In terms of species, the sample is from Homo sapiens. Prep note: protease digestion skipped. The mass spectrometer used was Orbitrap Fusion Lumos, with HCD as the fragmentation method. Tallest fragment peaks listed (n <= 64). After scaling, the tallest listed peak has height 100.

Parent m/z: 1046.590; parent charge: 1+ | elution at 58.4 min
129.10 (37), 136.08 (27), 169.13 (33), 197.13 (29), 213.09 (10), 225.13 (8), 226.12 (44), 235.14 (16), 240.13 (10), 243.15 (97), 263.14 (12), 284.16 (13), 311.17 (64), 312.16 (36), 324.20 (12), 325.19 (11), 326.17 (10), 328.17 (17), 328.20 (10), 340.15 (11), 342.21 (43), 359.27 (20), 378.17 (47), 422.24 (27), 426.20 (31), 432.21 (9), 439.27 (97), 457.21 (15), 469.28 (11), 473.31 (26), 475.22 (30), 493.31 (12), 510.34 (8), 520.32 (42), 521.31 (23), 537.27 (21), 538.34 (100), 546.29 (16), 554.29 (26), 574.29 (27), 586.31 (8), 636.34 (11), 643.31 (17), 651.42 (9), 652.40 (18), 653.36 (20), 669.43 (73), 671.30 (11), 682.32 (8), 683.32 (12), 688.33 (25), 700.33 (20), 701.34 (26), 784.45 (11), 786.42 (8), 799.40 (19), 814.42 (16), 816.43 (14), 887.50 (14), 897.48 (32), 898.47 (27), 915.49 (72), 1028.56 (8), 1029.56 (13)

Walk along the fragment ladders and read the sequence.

The precursor ion at m/z 1046.590 carries charge 1+, so its neutral mass is 1045.583 Da.

The y series goes from the C-terminus, and its starting value is water plus a proton (19.018):
y? 359.27: +340.25 = a gap that this step does not resolve
y? 473.31: +114.04 = N
y? 669.43: +196.12 = possibly P + V (order not shown)
y? 784.45: +115.02 = D
Remainder from the last y ion to MH+: 262.14 = possibly V + Y (order not shown)

In the b series, reading runs from the N-terminus and begins at a proton (1.007):
b2 263.14: +262.13 = possibly V + Y (order not shown)
b3 378.17: +115.03 = D
b4 475.22: +97.05 = P
b5 574.29: +99.07 = V
b6 688.33: +114.04 = N
b7 816.43: +128.10 = K
b8 915.49: +99.06 = V
Last b -> MH+ - H2O (whole peptide): 113.09 = L/I

Result: [gap 262.13]DPVNKVL, incomplete where a mass is shown. Read L as L or I.

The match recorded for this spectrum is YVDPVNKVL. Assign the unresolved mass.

YV accounts for the 262.13 gap (calc. 262.132).
Calculated mass 1045.581 Da; observed 1045.583 Da.

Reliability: 99%
Fragment assignments:
136.08 imm. Y
235.14 a2
263.14 b2
311.17 int. PVN
312.16 int. VDP
342.21 int. VNK
359.27 y3
378.17 b3
426.20 int. DPVN
439.27 int. PVNK
457.21 b4-H2O
473.31 y4
475.22 b4
538.34 int. PVNKV
546.29 a5
574.29 b5
652.40 y6-NH3
669.43 y6
671.30 b6-NH3
688.33 b6
784.45 y7
799.40 b7-NH3
816.43 b7
887.50 a8
897.48 b8-H2O
898.47 b8-NH3
915.49 b8
1029.56 prec-NH3